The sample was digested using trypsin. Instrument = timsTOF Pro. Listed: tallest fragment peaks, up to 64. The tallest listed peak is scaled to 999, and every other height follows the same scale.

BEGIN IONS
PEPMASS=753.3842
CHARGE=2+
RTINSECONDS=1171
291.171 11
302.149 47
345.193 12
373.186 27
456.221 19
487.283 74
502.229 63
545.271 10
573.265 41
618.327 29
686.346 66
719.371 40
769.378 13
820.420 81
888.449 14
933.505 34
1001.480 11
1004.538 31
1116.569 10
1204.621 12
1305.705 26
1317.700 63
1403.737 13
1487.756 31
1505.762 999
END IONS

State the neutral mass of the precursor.
Taking the proton mass 1.00728 off the m/z and then multiplying by 2 gives 1504.754 Da.

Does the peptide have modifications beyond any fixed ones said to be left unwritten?
No.

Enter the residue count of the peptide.
Residue count: 15.

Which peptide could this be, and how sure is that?
PGFAEALTTMPVGSK (confident, 99%)

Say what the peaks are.
ion	m/z
b3	302.149
a4	345.193
b4	373.186
y5	487.283
b5	502.229
a6	545.271
b6	573.265
y6	618.327
b7	686.346
y7	719.371
b8-H2O	769.378
y8	820.420
b9	888.449
y9	933.505
b10-H2O	1001.480
y10	1004.538
y11-NH3	1116.569
y12	1204.621
precursor	1505.762

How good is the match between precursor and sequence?
Against the calculated m/z of 753.3871, the error is -3.8 ppm.